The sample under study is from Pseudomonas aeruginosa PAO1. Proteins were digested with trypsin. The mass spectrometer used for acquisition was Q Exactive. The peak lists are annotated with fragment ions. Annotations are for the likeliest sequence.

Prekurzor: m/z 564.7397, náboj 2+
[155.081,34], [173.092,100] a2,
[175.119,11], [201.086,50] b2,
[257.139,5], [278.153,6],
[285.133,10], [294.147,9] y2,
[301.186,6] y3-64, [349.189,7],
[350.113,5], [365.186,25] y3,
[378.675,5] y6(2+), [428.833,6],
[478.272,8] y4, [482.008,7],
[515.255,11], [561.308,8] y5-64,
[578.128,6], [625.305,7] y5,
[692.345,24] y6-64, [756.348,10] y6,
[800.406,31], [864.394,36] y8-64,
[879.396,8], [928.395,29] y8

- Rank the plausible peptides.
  {"AEGDMM[+15.9949]LAM[+15.9949]K": "90%", "AEGDM[+15.9949]MLAM[+15.9949]K": "10%"}

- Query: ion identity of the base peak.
  Assignment for m/z 173.092: a2, i.e. the first 2 residues (AE), charge 1+, minus CO.

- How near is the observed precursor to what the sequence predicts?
  Since the calculated m/z is 564.7403, the error works out to -1.1 ppm.

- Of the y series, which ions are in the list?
  y2, y3, y4, y5, y6 and y8.

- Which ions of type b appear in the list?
  b2.